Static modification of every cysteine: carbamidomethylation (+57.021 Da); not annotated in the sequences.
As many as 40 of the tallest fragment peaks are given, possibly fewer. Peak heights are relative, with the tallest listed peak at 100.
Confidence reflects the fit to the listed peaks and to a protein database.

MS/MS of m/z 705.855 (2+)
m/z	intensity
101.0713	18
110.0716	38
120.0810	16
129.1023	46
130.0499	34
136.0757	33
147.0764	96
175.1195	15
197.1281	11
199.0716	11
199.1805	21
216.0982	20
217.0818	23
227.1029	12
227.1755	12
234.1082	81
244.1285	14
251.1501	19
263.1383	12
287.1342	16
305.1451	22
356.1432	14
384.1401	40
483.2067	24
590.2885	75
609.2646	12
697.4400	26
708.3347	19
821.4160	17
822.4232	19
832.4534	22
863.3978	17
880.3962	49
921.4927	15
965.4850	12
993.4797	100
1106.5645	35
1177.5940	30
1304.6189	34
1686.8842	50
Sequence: LNHPESMALIASQ
Match probability: 0.90
Competing matches: none found
Elemental formula: C60H99N17O20S
Theoretical neutral mass: 1409.6973 Da
Bonds covered: 5 of 12
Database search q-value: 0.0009
Protein match: Urease (NEMVEDRAFT_v1g98292, A7RYZ6)
Fragment ions: imm. Q 101.0713 | imm. H 110.0716 | y1-NH3 130.0499 | y1 147.0764 | int. LI-CO 199.1805 | y2-H2O 216.0982 | y2-NH3 217.0818 | int. PE 227.1029 | int. LI 227.1755 | y2 234.1082 | y3-H2O 287.1342 | y3 305.1451 | b8 880.3962 | a9 965.4850 | b9 993.4797 | b10 1106.5645 | b11 1177.5940

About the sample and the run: The material is from Nematostella vectensis. Cleavage enzyme: trypsin. Acquired on Q Exactive. Multiply charged fragments may be listed at their singly charged m/z, since the data were charge-deconvoluted.